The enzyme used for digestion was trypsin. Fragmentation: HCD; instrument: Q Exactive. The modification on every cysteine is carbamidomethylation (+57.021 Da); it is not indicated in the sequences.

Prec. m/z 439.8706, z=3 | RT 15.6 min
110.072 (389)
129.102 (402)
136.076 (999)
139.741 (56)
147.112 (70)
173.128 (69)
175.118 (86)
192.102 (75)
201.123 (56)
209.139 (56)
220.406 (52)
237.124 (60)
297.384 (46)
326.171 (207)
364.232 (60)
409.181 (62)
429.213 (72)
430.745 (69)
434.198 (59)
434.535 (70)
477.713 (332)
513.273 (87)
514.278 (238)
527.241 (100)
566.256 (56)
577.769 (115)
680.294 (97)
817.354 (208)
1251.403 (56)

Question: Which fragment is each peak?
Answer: 175.118 -> y1+, 566.256 -> y4+, 680.294 -> y5+, 817.354 -> y6+, 409.181 -> y6++, 477.713 -> y7++, 527.241 -> y8++, 577.769 -> y9++, 237.124 -> a2+, 173.128 -> TV-CO internal, 201.123 -> TV internal, 110.072 -> H immonium, 136.076 -> Y immonium

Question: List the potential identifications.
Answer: YTVHHNDFER
Conf.: 0.99
Alternative assignments: none